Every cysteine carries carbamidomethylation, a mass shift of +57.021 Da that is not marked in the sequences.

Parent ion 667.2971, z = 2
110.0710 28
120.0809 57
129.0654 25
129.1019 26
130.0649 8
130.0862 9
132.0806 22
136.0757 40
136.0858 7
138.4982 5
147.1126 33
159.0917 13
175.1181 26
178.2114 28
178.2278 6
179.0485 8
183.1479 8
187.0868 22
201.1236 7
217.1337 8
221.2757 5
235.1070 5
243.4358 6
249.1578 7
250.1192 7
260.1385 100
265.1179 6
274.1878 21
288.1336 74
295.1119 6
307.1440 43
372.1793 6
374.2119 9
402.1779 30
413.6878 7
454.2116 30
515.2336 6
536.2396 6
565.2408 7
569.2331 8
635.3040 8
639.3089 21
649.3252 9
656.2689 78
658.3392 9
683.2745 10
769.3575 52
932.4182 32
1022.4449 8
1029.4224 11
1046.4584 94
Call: TWNYISDFCK, high, 99%
PTMs: only the fixed ones | Molecular formula: C61H84N14O18S | Calculated mass: 1332.5809 Da | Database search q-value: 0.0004 | Stretches of unproven order: T1-W2
Fragment assignments:
110.0710 28 none
120.0809 57 imm. F
129.0654 25 none
129.1019 26 y1-H2O+
130.0649 8 none
130.0862 9 y1-NH3+
132.0806 22 none
136.0757 40 imm. Y
136.0858 7 none
138.4982 5 none
147.1126 33 y1+
159.0917 13 imm. W
175.1181 26 none
178.2114 28 none
178.2278 6 none
179.0485 8 none
183.1479 8 none
187.0868 22 none
201.1236 7 int IS
217.1337 8 none
221.2757 5 none
235.1070 5 none
243.4358 6 none
249.1578 7 none
250.1192 7 none
260.1385 100 a2+
265.1179 6 none
274.1878 21 none
288.1336 74 b2+
295.1119 6 none
307.1440 43 y2+
372.1793 6 none
374.2119 9 none
402.1779 30 b3+
413.6878 7 none
454.2116 30 y3+
515.2336 6 none
536.2396 6 none
565.2408 7 b4+
569.2331 8 y4+
635.3040 8 none
639.3089 21 none
649.3252 9 none
656.2689 78 y5+
658.3392 9 none
683.2745 10 none
769.3575 52 y6+
932.4182 32 y7+
1022.4449 8 none
1029.4224 11 y8-NH3+
1046.4584 94 y8+

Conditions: Setup: Orbitrap Fusion ETD, HCD. These are synthetic peptides, not a digest.